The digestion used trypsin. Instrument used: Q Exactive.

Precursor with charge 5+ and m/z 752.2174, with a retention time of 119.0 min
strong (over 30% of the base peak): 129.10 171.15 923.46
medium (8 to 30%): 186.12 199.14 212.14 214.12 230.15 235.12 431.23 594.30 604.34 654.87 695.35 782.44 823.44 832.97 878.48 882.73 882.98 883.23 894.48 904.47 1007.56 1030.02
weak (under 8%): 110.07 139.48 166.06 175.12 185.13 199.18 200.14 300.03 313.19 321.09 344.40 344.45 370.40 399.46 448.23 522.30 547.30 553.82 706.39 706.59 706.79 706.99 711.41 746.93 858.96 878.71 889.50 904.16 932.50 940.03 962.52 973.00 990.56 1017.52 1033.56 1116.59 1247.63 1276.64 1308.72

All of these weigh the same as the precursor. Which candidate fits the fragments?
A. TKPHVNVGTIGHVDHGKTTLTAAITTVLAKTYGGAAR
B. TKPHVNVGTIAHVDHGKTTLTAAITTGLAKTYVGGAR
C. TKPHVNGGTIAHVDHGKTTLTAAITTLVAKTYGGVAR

A, i.e. TKPHVNVGTIGHVDHGKTTLTAAITTVLAKTYGGAAR. How many b and y ions does each candidate match? 20 for A, 3 for B and 2 for C.

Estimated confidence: secure, 98%
Annotated peaks: y(1) 175.12 | y(5) 431.23 | y(6) 594.30 | y(7) 695.35 | y(8) 823.44 | y(9) 894.48 | y(10) 1007.56 | y(11)^2+ 553.82 | y(12)^2+ 604.34 | y(13) 1308.72 | y(13)^2+ 654.87 | y(14)^2+ 711.41 | y(15)^2+ 746.93 | y(16)^2+ 782.44 | y(17)^2+ 832.97 | y(18)^2+ 889.50 | y(19)^2+ 940.03 | y(20)^2+ 990.56 | y(27)^3+ 904.16 | b(2) 230.15 | b(2)-18 212.14 | internal-VNV 313.19 | internal-PHVN 448.23 | internal-PHVNV 547.30 | imm H 110.07